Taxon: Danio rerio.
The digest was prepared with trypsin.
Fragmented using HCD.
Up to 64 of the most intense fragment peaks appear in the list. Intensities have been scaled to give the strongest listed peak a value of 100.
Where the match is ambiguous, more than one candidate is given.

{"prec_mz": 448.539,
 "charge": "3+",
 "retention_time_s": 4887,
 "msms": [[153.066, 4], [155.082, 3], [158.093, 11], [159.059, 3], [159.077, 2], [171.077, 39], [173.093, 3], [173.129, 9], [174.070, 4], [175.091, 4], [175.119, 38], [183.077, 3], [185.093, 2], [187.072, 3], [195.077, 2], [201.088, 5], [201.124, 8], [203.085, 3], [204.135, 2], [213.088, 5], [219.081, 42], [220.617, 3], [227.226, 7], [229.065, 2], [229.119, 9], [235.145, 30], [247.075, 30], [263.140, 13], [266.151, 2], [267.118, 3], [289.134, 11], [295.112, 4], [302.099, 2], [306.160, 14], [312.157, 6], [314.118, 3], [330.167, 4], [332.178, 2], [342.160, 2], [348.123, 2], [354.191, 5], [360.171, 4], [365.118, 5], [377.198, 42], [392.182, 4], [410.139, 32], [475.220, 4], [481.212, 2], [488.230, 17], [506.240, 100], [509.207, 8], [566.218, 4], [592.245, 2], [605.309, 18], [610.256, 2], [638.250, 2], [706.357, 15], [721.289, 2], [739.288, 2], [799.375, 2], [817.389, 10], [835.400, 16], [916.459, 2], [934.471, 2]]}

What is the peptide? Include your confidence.
1. DMYVETVEAMR (secure)

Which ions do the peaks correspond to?
mz,ion
506.24,y4
377.20,y3
219.08,a2
175.12,y1
410.14,b3
247.08,b2
235.15,int. YV-CO
605.31,y5
488.23,y4-H2O
835.40,y7
706.36,y6
306.16,y2
263.14,int. YV
289.13,y2-NH3
158.09,y1-NH3
817.39,y7-H2O
229.12,int. VE
173.13,int. TV-CO
201.12,int. TV
509.21,b4
312.16,int. VET-H2O
201.09,int. EA
360.17,y3-NH3
330.17,int. VET
175.09,int. AM-CO
295.11,int. MY
392.18,int. YVE
267.12,int. MY-CO
203.09,int. AM
173.09,int. EA-CO
183.08,int. EA-H2O
638.25,b5
721.29,b6-H2O
934.47,y8
229.07,b2-H2O
916.46,y8-H2O
481.21,a4
610.26,a5

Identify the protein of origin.
Myosin-9 isoform X1 (myh9b, A0AC58J082), residues 322 to 332.

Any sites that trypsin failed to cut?
No site was missed.

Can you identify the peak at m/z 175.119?
m/z 175.119 = y1; the last residue (R), charge 1+.

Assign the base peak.
At m/z 506.240 the ion is y4, which denotes the last 4 residues (EAMR), charge 1+.